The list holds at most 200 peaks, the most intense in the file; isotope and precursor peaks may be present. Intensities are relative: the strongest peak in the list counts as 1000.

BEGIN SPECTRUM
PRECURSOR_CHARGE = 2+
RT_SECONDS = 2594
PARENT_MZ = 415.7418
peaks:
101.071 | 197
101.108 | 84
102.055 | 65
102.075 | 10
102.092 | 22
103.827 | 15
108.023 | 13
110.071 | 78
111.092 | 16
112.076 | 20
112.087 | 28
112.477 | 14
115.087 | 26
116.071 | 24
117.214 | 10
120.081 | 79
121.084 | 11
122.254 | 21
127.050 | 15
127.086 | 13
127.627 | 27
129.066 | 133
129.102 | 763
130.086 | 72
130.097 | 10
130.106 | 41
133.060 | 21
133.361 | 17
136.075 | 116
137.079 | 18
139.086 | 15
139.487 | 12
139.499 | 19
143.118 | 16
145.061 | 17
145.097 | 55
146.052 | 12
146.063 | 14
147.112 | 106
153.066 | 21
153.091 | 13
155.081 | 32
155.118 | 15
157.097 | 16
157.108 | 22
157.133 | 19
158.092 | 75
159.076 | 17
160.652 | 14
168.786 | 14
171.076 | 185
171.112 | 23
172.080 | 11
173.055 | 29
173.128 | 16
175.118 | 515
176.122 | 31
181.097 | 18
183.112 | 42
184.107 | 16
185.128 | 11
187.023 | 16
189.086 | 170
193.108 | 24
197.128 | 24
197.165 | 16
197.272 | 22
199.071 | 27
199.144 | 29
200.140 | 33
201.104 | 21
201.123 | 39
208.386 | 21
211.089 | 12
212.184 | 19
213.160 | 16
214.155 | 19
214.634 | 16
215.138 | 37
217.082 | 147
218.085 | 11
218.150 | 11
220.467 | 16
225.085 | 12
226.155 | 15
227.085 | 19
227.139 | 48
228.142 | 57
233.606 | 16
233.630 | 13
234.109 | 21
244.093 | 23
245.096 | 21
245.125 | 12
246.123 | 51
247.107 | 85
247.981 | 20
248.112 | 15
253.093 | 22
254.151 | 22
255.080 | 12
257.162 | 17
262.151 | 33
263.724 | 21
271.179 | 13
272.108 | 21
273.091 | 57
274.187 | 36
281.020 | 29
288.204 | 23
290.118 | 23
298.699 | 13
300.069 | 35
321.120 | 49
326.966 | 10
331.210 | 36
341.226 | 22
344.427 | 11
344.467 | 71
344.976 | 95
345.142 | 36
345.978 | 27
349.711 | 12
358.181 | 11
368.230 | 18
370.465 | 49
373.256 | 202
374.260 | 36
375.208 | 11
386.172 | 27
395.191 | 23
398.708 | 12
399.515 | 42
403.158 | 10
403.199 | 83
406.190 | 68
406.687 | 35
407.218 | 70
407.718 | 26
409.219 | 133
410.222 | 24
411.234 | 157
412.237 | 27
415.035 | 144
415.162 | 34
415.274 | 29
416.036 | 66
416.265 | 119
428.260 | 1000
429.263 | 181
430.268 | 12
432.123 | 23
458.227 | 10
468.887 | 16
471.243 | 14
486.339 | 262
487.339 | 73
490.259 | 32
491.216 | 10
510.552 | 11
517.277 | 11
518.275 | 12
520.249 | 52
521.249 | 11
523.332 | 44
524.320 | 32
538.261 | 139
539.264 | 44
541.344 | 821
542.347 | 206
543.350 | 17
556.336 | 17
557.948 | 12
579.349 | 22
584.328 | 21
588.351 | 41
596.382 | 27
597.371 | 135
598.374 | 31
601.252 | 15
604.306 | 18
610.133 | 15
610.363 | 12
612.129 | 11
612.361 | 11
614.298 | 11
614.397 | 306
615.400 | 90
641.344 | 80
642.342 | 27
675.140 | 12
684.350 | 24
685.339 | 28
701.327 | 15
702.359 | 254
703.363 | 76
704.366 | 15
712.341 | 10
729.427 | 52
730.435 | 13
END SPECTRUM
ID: TDQLVVR
Estimated confidence: 99%
Modifications: none | Calculated monoisotopic mass: 829.4658 Da | Bond coverage: 6 of 6 | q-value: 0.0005 | Protein: CDP-diacylglycerol--serine O-phosphatidyltransferase PssA (pssA, P23830) | Measured neutral mass: 829.469 Da | Termini: one end was not made by the enzyme
Interpreted peaks:
m/z 101.07: immonium Q
m/z 102.08: immonium Q iso1
m/z 112.09: immonium R-NH3
m/z 157.11: y1-H2O
m/z 158.09: y1-NH3
m/z 175.12: y1
m/z 176.12: y1 iso1
m/z 189.09: a2
m/z 199.07: b2-H2O
m/z 217.08: b2
m/z 218.09: b2 iso1
m/z 257.16: y2-NH3
m/z 274.19: y2
m/z 345.14: b3
m/z 373.26: y3
m/z 374.26: y3 iso1
m/z 458.23: b4
m/z 486.34: y4
m/z 487.34: y4 iso1
m/z 597.37: y5-NH3
m/z 598.37: y5-NH3 iso1
m/z 614.40: y5
m/z 615.40: y5 iso1
m/z 729.43: y6
m/z 730.44: y6 iso1

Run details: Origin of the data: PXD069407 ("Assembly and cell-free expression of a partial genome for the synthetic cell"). Experimental condition: material: cell-free expression reaction (PURE system); time: 16 h at 37 °C; extract: tryptic digest. Proteolysis was carried out with trypsin. Source instrument: Q Exactive.